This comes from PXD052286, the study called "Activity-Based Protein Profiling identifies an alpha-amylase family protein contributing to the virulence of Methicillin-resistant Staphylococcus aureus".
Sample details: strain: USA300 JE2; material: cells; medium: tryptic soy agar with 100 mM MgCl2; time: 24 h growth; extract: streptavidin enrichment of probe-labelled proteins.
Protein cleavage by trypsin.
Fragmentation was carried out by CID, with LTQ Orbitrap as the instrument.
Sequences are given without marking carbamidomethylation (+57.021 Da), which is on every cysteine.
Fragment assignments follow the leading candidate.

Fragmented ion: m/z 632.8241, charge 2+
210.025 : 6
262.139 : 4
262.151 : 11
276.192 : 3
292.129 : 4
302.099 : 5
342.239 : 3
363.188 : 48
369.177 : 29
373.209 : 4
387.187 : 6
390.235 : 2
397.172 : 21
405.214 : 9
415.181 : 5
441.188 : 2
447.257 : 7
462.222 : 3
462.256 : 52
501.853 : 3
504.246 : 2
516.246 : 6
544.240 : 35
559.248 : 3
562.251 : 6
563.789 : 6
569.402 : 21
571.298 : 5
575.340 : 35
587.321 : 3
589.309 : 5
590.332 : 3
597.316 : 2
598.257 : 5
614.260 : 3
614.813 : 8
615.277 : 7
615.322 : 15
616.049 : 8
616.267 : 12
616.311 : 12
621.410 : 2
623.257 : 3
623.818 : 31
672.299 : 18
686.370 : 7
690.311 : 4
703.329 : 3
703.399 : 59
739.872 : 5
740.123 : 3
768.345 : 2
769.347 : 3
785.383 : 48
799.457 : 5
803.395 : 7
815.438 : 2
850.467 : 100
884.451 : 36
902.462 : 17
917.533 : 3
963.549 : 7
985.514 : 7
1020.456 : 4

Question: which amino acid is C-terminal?
K = lysine.

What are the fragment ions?
262.139	y2+
302.099	b3+
363.188	y3+
387.187	a4+
397.172	b4-H2O+
415.181	b4+
462.256	y4+
504.246	int(DIFQ)
544.240	b5-H2O+
562.251	b5+
575.340	y5+
623.818	prec-H2O++
672.299	b6-H2O+
686.370	y6-NH3+
690.311	b6+
703.399	y6+
785.383	b7-H2O+
803.395	b7+
850.467	y7+
884.451	b8-H2O+
902.462	b8+
963.549	y8+

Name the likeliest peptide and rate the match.
EGDIFQIVTDK
Confidence: 99%

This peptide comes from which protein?
Class I SAM-dependent rRNA methyltransferase (GQX37_03435, A0A850FWT4), residues 34 to 44 (shared; other genes: 11).